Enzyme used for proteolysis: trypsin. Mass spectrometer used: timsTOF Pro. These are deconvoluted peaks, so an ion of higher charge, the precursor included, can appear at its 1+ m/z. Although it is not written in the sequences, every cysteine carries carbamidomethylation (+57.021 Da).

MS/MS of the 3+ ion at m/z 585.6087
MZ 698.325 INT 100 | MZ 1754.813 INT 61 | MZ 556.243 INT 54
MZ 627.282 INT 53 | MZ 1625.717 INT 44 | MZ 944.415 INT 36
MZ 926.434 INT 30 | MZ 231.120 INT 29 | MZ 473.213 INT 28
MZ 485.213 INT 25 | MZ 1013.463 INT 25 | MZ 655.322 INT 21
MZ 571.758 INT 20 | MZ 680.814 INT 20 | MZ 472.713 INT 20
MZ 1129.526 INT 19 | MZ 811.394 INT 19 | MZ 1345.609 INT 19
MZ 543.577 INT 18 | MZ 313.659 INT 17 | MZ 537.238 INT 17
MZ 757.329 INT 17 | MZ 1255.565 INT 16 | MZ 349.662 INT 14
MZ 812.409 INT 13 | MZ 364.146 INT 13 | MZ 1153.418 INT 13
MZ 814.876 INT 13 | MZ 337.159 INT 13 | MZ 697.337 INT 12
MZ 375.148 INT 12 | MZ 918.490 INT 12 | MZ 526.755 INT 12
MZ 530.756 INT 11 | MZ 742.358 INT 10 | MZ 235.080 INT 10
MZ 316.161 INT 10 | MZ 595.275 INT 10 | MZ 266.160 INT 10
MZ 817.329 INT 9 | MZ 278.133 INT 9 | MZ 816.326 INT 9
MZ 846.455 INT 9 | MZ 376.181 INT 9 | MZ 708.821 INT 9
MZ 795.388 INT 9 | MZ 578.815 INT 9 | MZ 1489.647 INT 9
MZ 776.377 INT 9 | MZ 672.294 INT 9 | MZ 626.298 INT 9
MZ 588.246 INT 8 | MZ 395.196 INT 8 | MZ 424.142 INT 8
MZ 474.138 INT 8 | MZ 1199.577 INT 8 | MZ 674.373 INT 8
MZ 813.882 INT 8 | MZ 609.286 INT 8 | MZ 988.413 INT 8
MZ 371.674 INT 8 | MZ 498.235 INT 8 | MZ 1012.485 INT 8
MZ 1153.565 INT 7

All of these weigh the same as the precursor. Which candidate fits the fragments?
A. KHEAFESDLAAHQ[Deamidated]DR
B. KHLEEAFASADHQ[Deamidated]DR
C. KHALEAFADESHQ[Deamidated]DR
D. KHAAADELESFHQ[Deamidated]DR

KHEAFESDLAAHQ[Deamidated]DR (A). In terms of matched b and y ions, the counts are 17 for A, 4 for B, 4 for C and 5 for D.

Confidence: 95%
Matched peaks: y4 = 556.243; y5 = 627.282; y6 = 698.325; y6^2 = 349.662; y7 = 811.394; y8 = 926.434; y9 = 1013.463; y10^2 = 571.758; y12^2 = 680.814; y13 = 1489.647; b2 = 266.160; b3 = 395.196; b6 = 742.358; b6^2 = 371.674; b8 = 944.415; b8^2 = 472.713; b11 = 1199.577; y5-H2O = 609.286; y9-H2O^2 = 498.235; y12-NH3^2 = 672.294; p = 1754.813; HEAF internal = 485.213